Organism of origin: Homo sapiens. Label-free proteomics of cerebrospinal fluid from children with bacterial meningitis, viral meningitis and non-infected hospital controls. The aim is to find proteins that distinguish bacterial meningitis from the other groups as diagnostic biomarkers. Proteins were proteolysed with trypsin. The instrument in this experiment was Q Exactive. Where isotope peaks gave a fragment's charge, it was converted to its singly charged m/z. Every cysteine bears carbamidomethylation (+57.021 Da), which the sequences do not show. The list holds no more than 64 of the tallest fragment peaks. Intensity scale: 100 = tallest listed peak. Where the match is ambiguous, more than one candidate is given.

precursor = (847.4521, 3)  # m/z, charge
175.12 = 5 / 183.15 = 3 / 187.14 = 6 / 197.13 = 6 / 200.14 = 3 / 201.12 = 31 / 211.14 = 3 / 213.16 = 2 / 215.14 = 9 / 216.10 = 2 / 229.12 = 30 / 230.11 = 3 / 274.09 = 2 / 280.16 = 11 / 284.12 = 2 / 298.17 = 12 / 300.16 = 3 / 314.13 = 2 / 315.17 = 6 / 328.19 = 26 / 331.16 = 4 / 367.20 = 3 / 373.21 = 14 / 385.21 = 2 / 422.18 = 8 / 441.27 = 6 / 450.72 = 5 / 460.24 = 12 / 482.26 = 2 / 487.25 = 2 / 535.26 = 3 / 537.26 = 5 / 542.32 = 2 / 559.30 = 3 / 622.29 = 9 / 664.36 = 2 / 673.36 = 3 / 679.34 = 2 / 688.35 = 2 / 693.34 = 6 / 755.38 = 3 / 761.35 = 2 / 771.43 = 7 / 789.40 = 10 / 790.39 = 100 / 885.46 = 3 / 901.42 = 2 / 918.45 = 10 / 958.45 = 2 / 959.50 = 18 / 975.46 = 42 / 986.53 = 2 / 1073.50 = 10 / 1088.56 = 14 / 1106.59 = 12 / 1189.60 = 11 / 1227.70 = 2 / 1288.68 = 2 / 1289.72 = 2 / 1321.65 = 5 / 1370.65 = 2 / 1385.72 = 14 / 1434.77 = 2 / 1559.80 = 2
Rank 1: SLNINVLHQSLSQFGITEVSPEK
How sure: 99%
Mods: none
Chemical formula: C112H182N30O37
Error: +2.5 ppm
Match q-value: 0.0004
Organism: Homo sapiens
Observed mass: 2539.334 Da
Order not fixed by the main ion series: S1-L2, I4-S10, S12-Q13, G15-I16, P21-K23
Annotated peaks: y3 at 373.21, y4 at 460.24, y5 at 559.30, y6 at 688.35, y7 at 789.40, y9 at 959.50, y12 at 1321.65, b2 at 201.12, b3 at 315.17, b10 at 1106.59, b13 at 1434.77, y8-17 at 885.46, b10-18 at 1088.56, b12-18 at 1288.68, internal-SPE at 314.13